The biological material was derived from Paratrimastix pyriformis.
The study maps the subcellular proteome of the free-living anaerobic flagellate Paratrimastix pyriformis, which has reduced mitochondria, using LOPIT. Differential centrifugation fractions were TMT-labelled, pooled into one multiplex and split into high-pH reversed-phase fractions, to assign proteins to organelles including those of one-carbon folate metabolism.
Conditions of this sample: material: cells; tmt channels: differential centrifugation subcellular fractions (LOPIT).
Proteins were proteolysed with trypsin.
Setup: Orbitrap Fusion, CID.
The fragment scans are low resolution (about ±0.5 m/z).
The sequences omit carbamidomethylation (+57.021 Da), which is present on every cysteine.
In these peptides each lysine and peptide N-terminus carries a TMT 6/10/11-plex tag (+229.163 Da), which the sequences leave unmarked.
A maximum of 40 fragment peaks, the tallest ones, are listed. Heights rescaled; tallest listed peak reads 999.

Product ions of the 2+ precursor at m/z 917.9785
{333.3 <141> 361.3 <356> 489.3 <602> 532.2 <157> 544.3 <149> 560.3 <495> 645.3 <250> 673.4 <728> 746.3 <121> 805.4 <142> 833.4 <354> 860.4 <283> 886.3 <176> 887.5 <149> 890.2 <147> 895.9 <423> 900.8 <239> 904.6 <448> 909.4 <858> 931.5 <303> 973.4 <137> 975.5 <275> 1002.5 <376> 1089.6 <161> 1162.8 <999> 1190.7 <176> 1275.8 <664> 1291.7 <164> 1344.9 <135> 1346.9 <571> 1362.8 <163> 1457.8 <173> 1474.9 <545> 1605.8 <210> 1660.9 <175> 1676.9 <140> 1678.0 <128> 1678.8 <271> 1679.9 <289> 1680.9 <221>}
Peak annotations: 333.3 (a1), 361.3 (b1), 489.3 (b2), 532.2 (a3), 544.3 (y5), 560.3 (b3), 645.3 (y6), 673.4 (b4), 746.3 (y7), 805.4 (a5), 833.4 (b5), 860.4 (y8), 886.3 (b6-H2O), 904.6 (b6), 909.4 (prec-H2O++), 931.5 (y9), 975.5 (b7), 1002.5 (y10), 1089.6 (b8), 1162.8 (y11), 1190.7 (b9), 1275.8 (y12), 1291.7 (b10), 1344.9 (b11-H2O), 1346.9 (y13), 1362.8 (b11), 1457.8 (y14-NH3), 1474.9 (y14), 1660.9 (b14)
Leading candidate: MQALCAANTTAGQLR
Estimated probability: 99%
Next best: none close
Precursor mass error: +1.8 ppm
Explained intensity: 81%
Protein match: Eukaryotic translation initiation factor 5B (PAPYR_201, A0ABQ8UV46)
Residues: 397-411